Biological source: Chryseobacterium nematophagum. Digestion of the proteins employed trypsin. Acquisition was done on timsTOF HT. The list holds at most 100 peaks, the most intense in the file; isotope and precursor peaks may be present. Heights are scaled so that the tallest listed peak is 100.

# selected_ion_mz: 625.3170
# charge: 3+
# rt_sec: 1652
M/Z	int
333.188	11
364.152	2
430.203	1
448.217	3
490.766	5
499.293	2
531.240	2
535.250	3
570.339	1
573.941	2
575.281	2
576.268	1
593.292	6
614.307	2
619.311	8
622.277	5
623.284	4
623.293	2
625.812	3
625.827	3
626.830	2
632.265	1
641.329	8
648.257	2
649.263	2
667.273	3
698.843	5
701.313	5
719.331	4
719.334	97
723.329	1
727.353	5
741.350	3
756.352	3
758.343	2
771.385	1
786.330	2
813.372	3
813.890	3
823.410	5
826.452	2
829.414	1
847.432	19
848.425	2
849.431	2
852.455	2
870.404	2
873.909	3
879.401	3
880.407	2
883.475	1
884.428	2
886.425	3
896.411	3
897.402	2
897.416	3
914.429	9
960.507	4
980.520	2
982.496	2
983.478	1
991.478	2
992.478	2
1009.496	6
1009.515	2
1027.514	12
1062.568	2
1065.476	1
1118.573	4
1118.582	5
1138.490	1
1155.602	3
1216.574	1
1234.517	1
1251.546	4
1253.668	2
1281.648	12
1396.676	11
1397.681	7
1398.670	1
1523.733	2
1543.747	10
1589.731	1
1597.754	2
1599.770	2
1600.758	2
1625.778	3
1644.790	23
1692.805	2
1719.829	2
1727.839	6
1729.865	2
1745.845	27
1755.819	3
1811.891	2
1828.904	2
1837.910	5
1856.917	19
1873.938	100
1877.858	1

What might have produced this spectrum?
- KTTFDYGTIKPSSDGTR (prob. 99%)

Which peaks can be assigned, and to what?
333.188 [y3], 364.152 [int. TFD], 430.203 [y4-H2O], 448.217 [y4], 535.250 [y5], 575.281 [b5-H2O], 576.268 [b5-NH3], 593.292 [b5], 619.311 [p-H2O^3+], 622.277 [y6], 641.329 [y12^2+], 698.843 [y13^2+], 719.331 [y7], 756.352 [b6], 771.385 [b14^2+], 813.372 [b7], 813.890 [y15-H2O^2+], 829.414 [y8-H2O], 847.432 [y8], 896.411 [b8-H2O], 897.402 [b8-NH3], 897.416 [b8-H2O isotope], 914.429 [b8], 960.507 [y9], 1009.496 [b9-H2O], 1027.514 [b9], 1118.582 [y11], 1155.602 [b10], 1281.648 [y12], 1396.676 [y13], 1397.681 [y13 isotope], 1523.733 [b14-H2O], 1543.747 [y14], 1644.790 [y15], 1727.839 [y16-H2O], 1745.845 [y16], 1873.938 [p]

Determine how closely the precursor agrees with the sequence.
By calculation the m/z is 625.3145, which means an error of +4.0 ppm.

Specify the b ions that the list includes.
b5, b6, b7, b8, b9, b10 and b14.